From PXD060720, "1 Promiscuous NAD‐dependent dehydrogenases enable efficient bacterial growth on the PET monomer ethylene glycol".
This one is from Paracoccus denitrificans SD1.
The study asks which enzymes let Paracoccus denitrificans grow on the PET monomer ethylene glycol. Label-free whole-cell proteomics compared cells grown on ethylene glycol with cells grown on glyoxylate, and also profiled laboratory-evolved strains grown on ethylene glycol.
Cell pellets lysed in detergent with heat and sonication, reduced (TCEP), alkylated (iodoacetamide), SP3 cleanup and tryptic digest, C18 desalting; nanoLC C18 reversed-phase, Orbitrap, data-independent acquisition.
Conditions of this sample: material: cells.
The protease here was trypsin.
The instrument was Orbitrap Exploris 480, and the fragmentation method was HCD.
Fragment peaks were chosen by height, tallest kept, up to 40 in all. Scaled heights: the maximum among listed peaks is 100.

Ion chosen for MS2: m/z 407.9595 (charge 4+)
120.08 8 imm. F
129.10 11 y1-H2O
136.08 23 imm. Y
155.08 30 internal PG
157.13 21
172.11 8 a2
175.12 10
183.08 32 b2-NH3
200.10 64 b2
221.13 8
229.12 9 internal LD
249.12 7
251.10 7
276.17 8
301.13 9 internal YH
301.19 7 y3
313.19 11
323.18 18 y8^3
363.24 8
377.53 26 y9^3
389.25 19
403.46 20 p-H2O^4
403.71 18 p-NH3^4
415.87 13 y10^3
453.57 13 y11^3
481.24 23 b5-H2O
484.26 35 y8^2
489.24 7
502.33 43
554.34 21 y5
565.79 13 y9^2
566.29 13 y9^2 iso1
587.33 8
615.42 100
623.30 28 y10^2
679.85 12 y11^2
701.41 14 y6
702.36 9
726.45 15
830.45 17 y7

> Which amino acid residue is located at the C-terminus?
Lysine [K].

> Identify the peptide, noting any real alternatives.
#1 QAALDYHEFPRPGK (secure, 99%)
Probably mixed in: AQLLLTR/2 at m/z 407.76, with y1 175.12, y2 276.17, b3 313.19, y3 389.25, y4 502.33, y5 615.42